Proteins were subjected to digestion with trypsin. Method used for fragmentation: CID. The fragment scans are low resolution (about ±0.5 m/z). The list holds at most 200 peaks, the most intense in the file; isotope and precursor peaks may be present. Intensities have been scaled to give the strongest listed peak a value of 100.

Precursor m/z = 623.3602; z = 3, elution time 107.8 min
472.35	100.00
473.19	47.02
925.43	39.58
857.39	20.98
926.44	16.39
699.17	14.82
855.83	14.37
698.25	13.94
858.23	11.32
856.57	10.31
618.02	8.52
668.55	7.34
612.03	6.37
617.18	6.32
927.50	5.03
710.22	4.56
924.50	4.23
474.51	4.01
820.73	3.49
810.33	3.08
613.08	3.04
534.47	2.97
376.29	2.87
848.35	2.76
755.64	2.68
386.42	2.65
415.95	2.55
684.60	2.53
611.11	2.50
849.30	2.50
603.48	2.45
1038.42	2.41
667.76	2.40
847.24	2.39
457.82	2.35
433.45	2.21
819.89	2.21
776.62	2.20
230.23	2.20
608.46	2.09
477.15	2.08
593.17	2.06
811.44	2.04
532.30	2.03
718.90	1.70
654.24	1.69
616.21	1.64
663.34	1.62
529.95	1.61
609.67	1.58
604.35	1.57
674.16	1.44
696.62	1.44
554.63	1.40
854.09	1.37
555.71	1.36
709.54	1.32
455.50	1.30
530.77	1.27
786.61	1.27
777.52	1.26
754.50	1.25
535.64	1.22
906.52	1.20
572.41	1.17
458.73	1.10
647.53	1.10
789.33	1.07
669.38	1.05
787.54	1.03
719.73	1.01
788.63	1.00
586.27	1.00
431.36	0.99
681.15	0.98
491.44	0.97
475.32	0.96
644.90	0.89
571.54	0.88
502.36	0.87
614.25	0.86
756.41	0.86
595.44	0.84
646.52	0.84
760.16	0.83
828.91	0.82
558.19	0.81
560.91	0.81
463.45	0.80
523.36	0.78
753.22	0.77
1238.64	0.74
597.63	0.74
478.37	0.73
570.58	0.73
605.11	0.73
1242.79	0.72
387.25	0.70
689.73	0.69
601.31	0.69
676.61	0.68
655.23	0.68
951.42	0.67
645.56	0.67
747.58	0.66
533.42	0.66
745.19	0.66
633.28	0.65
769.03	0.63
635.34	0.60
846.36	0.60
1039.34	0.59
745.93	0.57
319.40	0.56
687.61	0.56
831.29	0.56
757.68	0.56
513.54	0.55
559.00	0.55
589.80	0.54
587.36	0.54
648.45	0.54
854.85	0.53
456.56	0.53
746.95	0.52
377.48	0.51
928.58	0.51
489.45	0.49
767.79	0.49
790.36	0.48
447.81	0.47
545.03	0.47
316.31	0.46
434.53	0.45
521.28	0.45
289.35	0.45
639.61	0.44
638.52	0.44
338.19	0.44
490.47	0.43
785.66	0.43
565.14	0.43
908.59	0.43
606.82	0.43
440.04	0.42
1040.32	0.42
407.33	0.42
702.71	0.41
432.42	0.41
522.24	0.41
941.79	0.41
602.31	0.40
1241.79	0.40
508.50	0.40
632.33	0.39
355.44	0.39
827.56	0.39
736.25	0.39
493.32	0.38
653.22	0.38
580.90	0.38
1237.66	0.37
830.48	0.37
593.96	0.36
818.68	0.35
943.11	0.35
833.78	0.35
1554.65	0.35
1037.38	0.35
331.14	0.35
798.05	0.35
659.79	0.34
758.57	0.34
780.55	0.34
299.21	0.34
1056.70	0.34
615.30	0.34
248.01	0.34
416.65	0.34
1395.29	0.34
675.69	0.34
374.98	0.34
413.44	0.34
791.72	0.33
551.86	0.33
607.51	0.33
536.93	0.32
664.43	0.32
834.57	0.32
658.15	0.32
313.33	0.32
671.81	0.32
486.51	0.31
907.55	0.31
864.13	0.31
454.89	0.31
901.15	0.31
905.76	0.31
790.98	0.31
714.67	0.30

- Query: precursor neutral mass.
  Using (m/z − 1.00728) × 3, the mass is 1867.059 Da.

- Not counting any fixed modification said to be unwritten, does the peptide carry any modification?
  Yes. Present: a TMT 6/10/11-plex tag on the N-terminus, carbamidomethylation on C2, a TMT 6/10/11-plex tag on K7 and a TMT 6/10/11-plex tag on K9.

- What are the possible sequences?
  {"(+229.16)-SC(+57.02)WFDIK(+229.16)PK(+229.16)": "99%"}

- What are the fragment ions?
  y(1) 376.29
y(3)^2 415.95
y(4)^2 472.35
y(6)^2 603.48
y(8)^2 776.62
b(2) 477.15
b(4) 810.33
b(5) 925.43
b(6) 1038.42
b(7)^2 698.25
y(1) 13C 377.48
b(4) 13C 811.44
b(5) 13C 926.44
b(6) 13C 1039.34

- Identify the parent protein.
  glutathione transferase (GSTM3, A0A671TME4), residues 44 to 52.

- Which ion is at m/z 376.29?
  You are looking at y(1) at m/z 376.29, which corresponds to the last residue (K), charge 1+.

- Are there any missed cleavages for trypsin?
  It has none.